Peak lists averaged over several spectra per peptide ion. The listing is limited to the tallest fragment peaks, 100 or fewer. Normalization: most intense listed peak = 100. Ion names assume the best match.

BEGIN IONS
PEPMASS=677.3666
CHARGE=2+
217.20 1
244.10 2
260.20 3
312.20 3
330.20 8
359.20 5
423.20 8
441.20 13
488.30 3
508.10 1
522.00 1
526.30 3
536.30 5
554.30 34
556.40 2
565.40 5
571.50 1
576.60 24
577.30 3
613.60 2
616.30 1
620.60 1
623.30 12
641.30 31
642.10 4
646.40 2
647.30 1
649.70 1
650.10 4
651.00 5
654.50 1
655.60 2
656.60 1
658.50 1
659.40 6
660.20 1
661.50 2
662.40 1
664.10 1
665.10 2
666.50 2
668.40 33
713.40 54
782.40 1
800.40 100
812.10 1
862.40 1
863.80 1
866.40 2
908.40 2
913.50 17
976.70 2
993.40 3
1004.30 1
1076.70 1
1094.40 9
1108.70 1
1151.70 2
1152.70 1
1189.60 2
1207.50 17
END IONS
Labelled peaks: y2 260.20, b3 312.20, b4-H2O 423.20, b4 441.20, y4 488.30, a5 526.30, b5-H2O 536.30, b5 554.30, y10++ 565.40, b6-H2O 623.30, b6 641.30, parent-H2O++ 668.40, y6 713.40, y7 800.40, y8 913.50, b10 1094.40, b11-H2O 1189.60, b11 1207.50
Putative IDs: {"Q(pyro)LSELSPQDILK": 0.99}
PTMs: cyclisation to pyroglutamate on Q1
Molecular formula: C60H100N14O21
Calculated mass: 1352.7187 Da
Bond coverage: 8 of 11
Source protein: Probable phosphoadenosine phosphosulfate reductase (met16, Q10270)
Organism: Schizosaccharomyces pombe

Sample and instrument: Organism: Schizosaccharomyces pombe. Fragmentation method: CID. Fragment masses are of low resolution, good to about 0.5 m/z.